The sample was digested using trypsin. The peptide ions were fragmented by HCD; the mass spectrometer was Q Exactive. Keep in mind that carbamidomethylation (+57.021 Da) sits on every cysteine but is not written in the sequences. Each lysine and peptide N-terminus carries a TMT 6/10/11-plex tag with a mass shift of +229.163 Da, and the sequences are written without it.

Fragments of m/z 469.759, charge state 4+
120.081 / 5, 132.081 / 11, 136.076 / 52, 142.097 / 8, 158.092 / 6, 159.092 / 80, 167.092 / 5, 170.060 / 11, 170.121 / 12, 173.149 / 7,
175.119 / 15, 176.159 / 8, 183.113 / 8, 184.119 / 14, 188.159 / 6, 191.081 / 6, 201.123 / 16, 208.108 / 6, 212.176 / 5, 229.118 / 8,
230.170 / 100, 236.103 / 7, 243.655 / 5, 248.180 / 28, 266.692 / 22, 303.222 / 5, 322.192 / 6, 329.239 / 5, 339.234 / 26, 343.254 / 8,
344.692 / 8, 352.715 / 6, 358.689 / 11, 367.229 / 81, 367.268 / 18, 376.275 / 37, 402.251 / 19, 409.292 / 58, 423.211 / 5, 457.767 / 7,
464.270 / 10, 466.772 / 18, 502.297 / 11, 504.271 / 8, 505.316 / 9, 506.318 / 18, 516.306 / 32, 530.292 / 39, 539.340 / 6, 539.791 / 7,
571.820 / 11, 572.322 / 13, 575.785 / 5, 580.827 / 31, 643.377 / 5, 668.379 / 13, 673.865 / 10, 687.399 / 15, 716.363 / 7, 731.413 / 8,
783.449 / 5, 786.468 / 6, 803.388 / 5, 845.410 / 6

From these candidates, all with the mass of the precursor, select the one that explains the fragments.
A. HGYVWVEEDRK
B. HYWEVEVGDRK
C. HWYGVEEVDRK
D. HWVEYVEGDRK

Selected: B, HYWEVEVGDRK.

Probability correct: 0.99
Ions assigned:
136.08 Y immonium
159.09 W immonium
184.12 b1++
201.12 int. EV-CO
229.12 int. EV
230.17 intact tag
266.69 y2++
339.23 a1+
352.72 y4++
358.69 b3++
367.23 b1+
376.28 y1+
402.25 y5++
423.21 b4++
457.77 y6-H2O++
466.77 y6++
502.30 a2+
516.31 y7++
530.29 b2+
571.82 y8-H2O++
572.32 y8-H2O++ isotope
580.83 y8++
673.87 y9++
687.40 y4-NH3+
786.47 y5-NH3+
845.41 b4+